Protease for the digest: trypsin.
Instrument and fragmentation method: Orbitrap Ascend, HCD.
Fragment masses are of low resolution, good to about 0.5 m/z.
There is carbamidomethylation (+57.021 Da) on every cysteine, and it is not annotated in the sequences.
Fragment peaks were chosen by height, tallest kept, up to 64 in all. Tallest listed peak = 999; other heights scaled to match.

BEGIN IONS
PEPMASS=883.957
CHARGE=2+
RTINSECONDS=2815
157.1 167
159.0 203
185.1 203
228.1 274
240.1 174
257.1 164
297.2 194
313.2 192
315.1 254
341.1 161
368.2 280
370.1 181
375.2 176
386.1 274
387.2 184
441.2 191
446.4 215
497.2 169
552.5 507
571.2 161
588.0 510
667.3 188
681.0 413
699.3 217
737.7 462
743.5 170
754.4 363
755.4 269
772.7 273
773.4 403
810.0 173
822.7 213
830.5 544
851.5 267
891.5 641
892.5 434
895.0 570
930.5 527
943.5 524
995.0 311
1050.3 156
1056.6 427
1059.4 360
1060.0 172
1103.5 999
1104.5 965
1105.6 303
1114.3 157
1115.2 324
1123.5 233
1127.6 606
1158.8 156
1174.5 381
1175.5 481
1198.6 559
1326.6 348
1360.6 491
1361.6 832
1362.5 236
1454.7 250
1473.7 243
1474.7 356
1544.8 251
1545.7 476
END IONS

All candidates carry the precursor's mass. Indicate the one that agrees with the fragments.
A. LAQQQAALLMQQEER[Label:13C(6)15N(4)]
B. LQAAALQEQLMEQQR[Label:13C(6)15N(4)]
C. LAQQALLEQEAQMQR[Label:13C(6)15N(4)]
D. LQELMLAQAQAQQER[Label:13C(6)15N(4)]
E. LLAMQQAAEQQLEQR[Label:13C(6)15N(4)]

Selected: A, LAQQQAALLMQQEER[Label:13C(6)15N(4)]. Matched b and y ions per candidate: 12 for A, 5 for B, 6 for C, 2 for D and 3 for E.

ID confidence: almost certain
Peaks accounted for:
157.1 a2
185.1 y1 or b2
297.2 y2-NH3
313.2 b3
441.2 b4
571.2 y4
699.3 y5
830.5 y6
943.5 y7
1056.6 y8
1127.6 y9
1198.6 y10
1326.6 y11
1454.7 y12